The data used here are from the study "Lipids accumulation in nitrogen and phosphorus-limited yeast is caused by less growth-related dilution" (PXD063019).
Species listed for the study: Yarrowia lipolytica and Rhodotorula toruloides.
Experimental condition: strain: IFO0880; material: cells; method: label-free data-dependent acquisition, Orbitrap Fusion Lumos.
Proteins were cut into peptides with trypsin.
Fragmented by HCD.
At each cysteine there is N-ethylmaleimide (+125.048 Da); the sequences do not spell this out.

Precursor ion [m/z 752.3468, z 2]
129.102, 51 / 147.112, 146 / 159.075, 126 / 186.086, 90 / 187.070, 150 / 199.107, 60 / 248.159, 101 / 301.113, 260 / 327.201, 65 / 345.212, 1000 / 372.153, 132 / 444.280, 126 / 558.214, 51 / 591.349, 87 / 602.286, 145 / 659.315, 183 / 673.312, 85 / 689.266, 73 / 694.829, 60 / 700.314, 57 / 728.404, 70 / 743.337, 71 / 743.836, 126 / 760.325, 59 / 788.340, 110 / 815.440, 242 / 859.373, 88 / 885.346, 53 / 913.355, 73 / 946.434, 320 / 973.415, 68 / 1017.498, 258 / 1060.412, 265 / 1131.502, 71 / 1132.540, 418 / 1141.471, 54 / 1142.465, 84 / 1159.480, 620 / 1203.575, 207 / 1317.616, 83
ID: DANADAMSHFVPTK, probability 0.99
Matched intensity: 81% | Cleavages seen: 12 of 13 | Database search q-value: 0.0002 | Precursor neutral mass: 1502.679 Da
Labelled peaks: y1-18 = 129.102, y1 = 147.112, a2 = 159.075, internal AN = 186.086, b2 = 187.070, internal PT = 199.107, y2 = 248.159, b3 = 301.113, y3-18 = 327.201, y3 = 345.212, b4 = 372.153, y4 = 444.280, b6 = 558.214, y5 = 591.349, y11^2 = 602.286, y12^2 = 659.315, y13^2 = 694.829, y6 = 728.404, precursor-18^2 = 743.337, precursor-17^2 = 743.836, y7 = 815.440, a9 = 885.346, b9 = 913.355, b10 = 1060.412, y10 = 1132.540, b11-18 = 1141.471, b11-17 = 1142.465, b11 = 1159.480, y11 = 1203.575, y12 = 1317.616